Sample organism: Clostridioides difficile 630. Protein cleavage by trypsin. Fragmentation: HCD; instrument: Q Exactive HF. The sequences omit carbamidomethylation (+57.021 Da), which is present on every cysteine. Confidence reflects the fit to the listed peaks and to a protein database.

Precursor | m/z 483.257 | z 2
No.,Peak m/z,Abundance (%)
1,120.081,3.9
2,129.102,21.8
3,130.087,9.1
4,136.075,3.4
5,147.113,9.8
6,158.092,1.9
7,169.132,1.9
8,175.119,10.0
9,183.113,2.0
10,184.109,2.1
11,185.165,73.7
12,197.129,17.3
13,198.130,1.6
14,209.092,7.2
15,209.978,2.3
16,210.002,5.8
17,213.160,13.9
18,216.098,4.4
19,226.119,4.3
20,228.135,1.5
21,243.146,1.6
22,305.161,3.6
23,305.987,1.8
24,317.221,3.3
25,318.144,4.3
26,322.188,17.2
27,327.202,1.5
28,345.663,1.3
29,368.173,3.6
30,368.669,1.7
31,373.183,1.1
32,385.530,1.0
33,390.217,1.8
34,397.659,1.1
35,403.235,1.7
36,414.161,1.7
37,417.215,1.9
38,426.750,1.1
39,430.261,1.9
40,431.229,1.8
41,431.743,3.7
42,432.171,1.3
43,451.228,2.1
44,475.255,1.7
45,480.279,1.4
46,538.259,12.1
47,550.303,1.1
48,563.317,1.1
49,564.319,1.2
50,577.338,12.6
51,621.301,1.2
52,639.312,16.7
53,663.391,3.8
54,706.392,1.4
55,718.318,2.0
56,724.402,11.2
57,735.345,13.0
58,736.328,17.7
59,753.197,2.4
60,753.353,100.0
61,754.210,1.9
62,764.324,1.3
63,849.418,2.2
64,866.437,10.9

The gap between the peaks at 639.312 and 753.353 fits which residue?
Measured gap 114.041 versus residue mass 114.043: a match to asparagine (N).

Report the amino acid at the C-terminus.
R, that is, arginine.

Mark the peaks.
175.119 = y1 +R | 322.188 = y2 +F | 451.228 = y3 +E | 538.259 = y4 +S | 639.312 = y5 +T | 753.353 = y6 +N | 866.437 = y7 +I | 213.160 = b2 +VI | 327.202 = b3 +N | 158.092 = y1-NH3 | 305.161 = y2-NH3 | 621.301 = y5-H2O | 735.345 = y6-H2O | 736.328 = y6-NH3 | 368.173 = y6-H2O²⁺ | 368.669 = y6-NH3²⁺ | 849.418 = y7-NH3 | 185.165 = a2 | 216.098 = internal-NT | 228.135 = internal-IN | 432.171 = internal-NTSE | 120.081 = Imm-F

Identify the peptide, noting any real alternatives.
VINTSEFR
Match probability: 0.99
Not ruled out: none found
Likely also present: NKFPYGIK, charge 2, m/z 483.78; its peaks: 147.113 = y1 | 243.146 = b2 | 317.221 = y3 | 390.217 = b3 | 480.279 = y4 | 577.338 = y5 | 724.402 = y6